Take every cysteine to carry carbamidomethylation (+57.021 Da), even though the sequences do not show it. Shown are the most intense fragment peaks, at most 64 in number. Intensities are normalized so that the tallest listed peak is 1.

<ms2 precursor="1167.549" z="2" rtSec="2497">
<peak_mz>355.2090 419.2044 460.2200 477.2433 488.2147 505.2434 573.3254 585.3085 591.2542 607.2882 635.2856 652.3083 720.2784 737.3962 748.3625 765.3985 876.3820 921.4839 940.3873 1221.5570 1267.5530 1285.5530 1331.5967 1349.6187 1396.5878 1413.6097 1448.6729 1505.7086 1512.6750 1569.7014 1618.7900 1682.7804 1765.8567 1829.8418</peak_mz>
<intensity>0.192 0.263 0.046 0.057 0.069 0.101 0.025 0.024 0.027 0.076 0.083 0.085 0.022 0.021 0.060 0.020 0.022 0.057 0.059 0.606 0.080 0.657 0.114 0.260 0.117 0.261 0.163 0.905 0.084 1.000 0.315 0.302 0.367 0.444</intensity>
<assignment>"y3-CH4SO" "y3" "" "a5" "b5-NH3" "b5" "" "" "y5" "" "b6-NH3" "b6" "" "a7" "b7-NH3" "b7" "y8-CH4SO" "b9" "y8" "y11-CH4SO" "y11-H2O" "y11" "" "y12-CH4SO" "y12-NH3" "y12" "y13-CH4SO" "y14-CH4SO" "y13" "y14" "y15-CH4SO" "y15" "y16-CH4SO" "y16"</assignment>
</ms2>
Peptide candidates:
1. AYGNVFIGVQPTFGYEGDPM[+15.9949]R: 90%
Chemical formula: C106H152N26O32S
Theoretical neutral mass: 2333.0787 Da
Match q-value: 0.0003
Observed mass: 2333.083 Da
Stretches of unproven order: A1-V5, P11-F13, G14-E16, G17-D18, P19-R21

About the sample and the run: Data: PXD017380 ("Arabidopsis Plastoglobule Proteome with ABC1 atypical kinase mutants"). Species sampled: Arabidopsis thaliana. The sample: strain: Col-0; time: 2.5 weeks growth; medium: soil, 16 hour photoperiod. Protease: trypsin. Acquisition instrument: Q Exactive.